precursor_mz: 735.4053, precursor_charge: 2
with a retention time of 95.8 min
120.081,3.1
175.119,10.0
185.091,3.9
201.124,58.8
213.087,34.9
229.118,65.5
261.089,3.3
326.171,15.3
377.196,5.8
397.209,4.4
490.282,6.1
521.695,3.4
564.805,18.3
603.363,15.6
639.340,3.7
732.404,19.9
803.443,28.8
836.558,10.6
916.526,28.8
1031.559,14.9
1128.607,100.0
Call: DLIPDLAELLAMR
How sure: firm, 99%
Modified residues: none
Molecular formula: C65H112N16O20S
Precursor mass error: +0.1 ppm
Matched intensity: 95%
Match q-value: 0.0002
Taxon: Mycobacterium tuberculosis
Measured neutral mass: 1468.796 Da
Order not fixed by the main ion series: D1-L2, A11-M12
Ion assignments: y1+ +R 175.119 | y3+ +AM 377.196 | y4+ +L 490.282 | y5+ +L 603.363 | y6+ +E 732.404 | y7+ +A 803.443 | y8+ +L 916.526 | y9+ +D 1031.559 | y10+ +P 1128.607 | y10++ 564.805 | b2+ +DL 229.118 | a2+ 201.124 | internal PD-CO 185.091 | internal PD 213.087 | internal IPD 326.171 | internal PDLA 397.209 | internal PDLAEL 639.340

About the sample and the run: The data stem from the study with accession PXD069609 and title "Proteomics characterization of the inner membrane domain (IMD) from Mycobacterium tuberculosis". Sample origin: Mycobacterium tuberculosis TBR27. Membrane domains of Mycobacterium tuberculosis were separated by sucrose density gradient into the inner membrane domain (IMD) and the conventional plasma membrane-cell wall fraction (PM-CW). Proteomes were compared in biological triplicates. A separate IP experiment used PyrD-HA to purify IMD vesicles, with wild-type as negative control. Membrane fractions pelleted, SDS-PAGE short run, in-gel trypsin digestion; nanoLC on C18 column, 150 min gradient, Q Exactive DDA, HCD. Sample details: material: inner membrane domain fraction; medium: Middlebrook 7H9 with OADC. Proteolytic enzyme: trypsin. Mass spectrometer: Q Exactive.